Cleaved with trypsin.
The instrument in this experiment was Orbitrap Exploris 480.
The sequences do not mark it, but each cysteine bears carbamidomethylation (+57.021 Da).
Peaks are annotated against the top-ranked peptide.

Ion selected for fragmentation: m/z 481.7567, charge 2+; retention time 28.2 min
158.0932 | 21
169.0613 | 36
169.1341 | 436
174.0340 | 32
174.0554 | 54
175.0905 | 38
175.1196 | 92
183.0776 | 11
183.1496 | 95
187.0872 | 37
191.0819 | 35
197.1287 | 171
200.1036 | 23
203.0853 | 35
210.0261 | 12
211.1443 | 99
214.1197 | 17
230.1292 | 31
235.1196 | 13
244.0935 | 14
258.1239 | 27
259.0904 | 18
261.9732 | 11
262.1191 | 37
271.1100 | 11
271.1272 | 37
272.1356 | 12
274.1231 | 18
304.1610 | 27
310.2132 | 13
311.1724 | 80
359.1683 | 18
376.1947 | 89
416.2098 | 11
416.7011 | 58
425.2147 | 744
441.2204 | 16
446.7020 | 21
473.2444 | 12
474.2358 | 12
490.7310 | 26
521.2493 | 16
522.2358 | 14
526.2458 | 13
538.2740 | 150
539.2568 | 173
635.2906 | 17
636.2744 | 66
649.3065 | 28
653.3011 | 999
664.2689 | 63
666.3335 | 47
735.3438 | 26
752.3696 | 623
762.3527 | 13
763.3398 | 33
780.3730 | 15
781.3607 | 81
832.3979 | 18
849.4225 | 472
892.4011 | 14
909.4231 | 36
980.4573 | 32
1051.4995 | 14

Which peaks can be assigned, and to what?
158.0932 [y1-NH3]; 169.1341 [int. PV-CO]; 175.1196 [y1]; 183.1496 [a2]; 197.1287 [int. PV]; 211.1443 [b2]; 214.1197 [int. VN]; 272.1356 [y2-NH3]; 310.2132 [b3]; 311.1724 [int. PVN]; 359.1683 [y3-NH3]; 376.1947 [y3]; 416.2098 [y7-H2O++]; 416.7011 [y7-NH3++]; 425.2147 [y7++]; 473.2444 [parent-NH3++]; 474.2358 [int. PVNY]; 521.2493 [y4-H2O]; 522.2358 [y4-NH3]; 539.2568 [y4]; 635.2906 [y5-H2O]; 636.2744 [y5-NH3]; 653.3011 [y5]; 735.3438 [y6-NH3]; 752.3696 [y6]; 832.3979 [y7-NH3]; 849.4225 [y7]

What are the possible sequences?
IPVNYSNR
Confidence: secure
Lower-ranked matches: nothing close

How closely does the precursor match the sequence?
The error is +0.7 ppm, given a calculated m/z of 481.7563.

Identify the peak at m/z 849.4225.
The ion y7 accounts for m/z 849.4225: the last 7 residues (PVNYSNR), charge 1+.

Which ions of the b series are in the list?
b2 and b3.

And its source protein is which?
CpSecY (CHLRE_16g681900v5, A0A2K3CV14), residues 335 to 342.